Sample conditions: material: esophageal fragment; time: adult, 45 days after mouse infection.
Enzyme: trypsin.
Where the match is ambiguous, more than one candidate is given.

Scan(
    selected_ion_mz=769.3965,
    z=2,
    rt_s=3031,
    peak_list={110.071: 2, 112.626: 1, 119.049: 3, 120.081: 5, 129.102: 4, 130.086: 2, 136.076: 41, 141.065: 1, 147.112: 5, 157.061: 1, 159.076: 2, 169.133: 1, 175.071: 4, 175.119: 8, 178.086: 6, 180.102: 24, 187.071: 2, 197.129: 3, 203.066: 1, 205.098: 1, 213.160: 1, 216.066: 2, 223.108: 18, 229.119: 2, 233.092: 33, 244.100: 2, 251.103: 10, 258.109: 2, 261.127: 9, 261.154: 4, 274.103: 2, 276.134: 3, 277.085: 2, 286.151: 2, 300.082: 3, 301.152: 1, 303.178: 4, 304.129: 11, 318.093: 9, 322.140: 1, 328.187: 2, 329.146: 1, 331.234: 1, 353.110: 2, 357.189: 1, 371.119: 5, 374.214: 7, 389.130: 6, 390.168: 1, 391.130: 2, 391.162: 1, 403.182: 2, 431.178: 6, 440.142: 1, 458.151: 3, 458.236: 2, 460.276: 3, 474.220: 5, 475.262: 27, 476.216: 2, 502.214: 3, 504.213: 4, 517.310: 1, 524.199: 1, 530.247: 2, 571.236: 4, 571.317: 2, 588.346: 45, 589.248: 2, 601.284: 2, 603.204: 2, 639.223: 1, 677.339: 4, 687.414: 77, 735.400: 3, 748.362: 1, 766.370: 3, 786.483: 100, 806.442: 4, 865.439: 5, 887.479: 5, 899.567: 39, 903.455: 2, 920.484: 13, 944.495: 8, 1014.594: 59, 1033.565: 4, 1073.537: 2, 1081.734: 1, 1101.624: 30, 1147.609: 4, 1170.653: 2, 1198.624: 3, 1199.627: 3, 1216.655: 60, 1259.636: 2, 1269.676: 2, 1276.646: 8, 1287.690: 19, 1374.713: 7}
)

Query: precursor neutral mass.
Using (m/z − 1.00728) × 2, the mass is 1536.778 Da.

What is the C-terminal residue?
It is arginine (R).

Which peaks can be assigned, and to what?
786.483  y8
687.414  y7
1216.655  y12
1014.594  y10
588.346  y6
136.076  immonium Y
899.567  y9
233.092  b2-H2O
1101.624  y11
475.262  y5
1287.690  y13
223.108  a2
304.129  b3-H2O
251.103  b2
318.093  int(N[Deamidated]SD)
175.119  y1
374.214  y4
1374.713  y14
431.178  int(N[Deamidated]SDI)
389.130  int(AN[Deamidated]SD)
303.178  y3
175.071  int(N[Deamidated]S-CO)
1199.627  y12-NH3
300.082  int(N[Deamidated]SD-H2O)
274.103  int(SAN[Deamidated])
159.076  int(SA)
1269.676  y13-H2O
286.151  y3-NH3
458.236  y5-NH3
571.317  y6-NH3
229.119  int(DI)
328.187  int(DIV)
187.071  int(AN[Deamidated])
524.199  b5
301.152  int(TAGA)
213.160  int(IV)
203.066  int(N[Deamidated]S)
322.140  b3
141.065  int(SA-H2O)
357.189  y4-NH3
639.223  b6

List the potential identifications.
YSAN[Deamidated]SDIVVITAGAR
Conf.: 99%

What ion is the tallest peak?
For m/z 786.483, the assignment is y8: the last 8 residues (VVITAGAR), charge 1+.